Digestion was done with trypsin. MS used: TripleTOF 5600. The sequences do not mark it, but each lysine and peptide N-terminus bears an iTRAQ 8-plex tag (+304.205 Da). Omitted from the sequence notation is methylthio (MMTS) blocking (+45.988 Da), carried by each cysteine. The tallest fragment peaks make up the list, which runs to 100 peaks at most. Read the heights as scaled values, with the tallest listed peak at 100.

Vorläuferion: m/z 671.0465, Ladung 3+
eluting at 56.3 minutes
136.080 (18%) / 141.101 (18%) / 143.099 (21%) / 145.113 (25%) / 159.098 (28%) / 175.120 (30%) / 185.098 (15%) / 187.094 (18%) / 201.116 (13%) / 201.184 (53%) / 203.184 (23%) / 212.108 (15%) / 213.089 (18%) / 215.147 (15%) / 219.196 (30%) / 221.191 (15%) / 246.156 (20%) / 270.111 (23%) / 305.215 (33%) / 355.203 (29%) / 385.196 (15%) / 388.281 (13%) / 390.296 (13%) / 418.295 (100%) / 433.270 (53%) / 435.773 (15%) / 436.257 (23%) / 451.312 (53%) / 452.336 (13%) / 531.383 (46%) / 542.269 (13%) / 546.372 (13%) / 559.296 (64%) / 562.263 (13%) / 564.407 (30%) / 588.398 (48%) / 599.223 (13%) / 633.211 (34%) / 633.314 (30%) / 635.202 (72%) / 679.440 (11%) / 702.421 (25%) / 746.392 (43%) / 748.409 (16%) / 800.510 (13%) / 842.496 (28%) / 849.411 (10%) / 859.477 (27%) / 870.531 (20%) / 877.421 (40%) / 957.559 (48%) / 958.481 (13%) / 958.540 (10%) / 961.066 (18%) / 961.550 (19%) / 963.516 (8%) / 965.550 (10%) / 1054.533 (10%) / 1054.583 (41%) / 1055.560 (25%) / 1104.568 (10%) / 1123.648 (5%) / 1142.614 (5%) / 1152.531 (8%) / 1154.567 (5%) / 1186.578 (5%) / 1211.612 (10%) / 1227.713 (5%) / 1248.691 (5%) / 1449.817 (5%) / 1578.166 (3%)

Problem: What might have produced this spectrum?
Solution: LLGPNASPDGLIPWTR (0.99)

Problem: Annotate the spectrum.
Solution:
418.295: b1
559.296: y4
588.398: b3
957.559: b7
531.383: b2
1054.583: y9
175.120: y1
842.496: y7
870.531: b6
390.296: a1
542.269: y4-NH3